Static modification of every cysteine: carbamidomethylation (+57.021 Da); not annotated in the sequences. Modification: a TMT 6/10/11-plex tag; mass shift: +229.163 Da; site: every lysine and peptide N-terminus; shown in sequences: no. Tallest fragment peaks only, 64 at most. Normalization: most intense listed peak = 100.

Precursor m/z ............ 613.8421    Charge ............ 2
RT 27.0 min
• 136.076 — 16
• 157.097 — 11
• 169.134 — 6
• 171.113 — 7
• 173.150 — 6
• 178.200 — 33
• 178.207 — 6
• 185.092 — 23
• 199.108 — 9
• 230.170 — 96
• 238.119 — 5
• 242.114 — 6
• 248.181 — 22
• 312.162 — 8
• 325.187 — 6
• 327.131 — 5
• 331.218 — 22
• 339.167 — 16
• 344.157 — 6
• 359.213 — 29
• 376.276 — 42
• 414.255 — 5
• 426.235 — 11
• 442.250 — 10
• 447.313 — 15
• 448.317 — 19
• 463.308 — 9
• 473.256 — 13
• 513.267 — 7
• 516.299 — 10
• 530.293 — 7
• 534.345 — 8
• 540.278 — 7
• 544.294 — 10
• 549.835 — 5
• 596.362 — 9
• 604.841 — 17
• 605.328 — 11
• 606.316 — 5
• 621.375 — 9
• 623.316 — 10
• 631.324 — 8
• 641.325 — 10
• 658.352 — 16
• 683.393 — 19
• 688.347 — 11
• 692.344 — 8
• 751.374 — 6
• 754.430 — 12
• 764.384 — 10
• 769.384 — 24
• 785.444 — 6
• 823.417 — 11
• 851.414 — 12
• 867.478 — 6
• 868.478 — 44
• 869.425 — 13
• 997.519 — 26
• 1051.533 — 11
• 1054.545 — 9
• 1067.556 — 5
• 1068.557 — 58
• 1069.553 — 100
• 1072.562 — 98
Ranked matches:
- ENASGYK, 99%
Monoisotopic mass: 1225.6708 Da
Error: -1.0 ppm
Share of listed intensity explained: 36%
Backbone bonds with an ion: 6 of 6
Protein's organism: Mus musculus
Observed mass: 1225.670 Da
Ions assigned: y1 +K 376.28, y3 +GY 596.36, y4 +S 683.39, y5 +A 754.43, y6 +N 868.48, b1 +E 359.21, b2 +N 473.26, b3 +A 544.29, b4 +S 631.32, b5 +G 688.35, b6 +Y 851.41, a1 331.22, a3 516.30, a6 823.42, p-H2O++ 604.84, p-NH3++ 605.33, Imm-Y 136.08, tag ion 230.17

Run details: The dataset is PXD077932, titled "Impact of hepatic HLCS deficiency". Species of origin: Mus musculus. Conditions of this sample: run type: fraction series; material: liver; genotype: Hlcs floxed; time: 24 h fasted; tmt mix: eGFP-injected control and iCre-injected Hlcs liver knockout; fraction: 16. Proteins were subjected to digestion with trypsin. Data were collected with HCD fragmentation on Orbitrap Fusion Lumos.